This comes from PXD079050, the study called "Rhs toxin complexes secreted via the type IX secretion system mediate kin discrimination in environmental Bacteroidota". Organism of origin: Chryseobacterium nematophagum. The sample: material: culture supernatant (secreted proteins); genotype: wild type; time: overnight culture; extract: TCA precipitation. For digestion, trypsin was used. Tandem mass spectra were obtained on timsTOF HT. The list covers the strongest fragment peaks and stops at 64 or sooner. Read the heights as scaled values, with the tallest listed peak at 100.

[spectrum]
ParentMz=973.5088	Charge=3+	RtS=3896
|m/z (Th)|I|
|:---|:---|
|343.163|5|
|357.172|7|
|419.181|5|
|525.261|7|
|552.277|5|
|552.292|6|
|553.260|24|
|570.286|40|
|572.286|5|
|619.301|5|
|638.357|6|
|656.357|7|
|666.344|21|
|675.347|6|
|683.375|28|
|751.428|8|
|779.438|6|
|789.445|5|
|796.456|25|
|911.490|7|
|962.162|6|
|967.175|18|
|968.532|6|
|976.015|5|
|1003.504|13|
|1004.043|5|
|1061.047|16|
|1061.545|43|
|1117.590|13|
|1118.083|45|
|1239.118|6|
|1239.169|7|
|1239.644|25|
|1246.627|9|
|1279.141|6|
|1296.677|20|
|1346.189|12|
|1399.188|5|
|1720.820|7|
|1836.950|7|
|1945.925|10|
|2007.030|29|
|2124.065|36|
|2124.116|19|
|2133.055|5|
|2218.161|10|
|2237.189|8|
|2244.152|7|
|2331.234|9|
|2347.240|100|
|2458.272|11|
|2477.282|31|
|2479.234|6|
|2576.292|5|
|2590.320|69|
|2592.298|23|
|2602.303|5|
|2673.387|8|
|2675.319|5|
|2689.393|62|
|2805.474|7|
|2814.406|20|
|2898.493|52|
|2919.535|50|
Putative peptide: LNVNELIN[Deamidated]GNYLISLDLDNGQKVTEK isolated at M+1
Match probability: 0.85
Formula: C127H209N33O45
Monoisotopic mass: 2916.5080 Da
Bonds covered: 7 of 25
Precursor neutral mass: 2917.505 Da (M+1 peak)
Identified fragments:
343.163,internal VNE
552.277,b5-H2O
553.260,b5-NH3
570.286,b5
666.344,b6-NH3
683.375,b6
779.438,b7-NH3
789.445,y7
796.456,b7
911.490,b8
967.175,precursor-H2O+++
1004.043,y18++
1061.545,y19++
1118.083,y20++
1239.118,y22++
1246.627,y11
2007.030,y18
2218.161,y20-NH3
2331.234,y21-NH3
2477.282,y22
2673.387,y24-NH3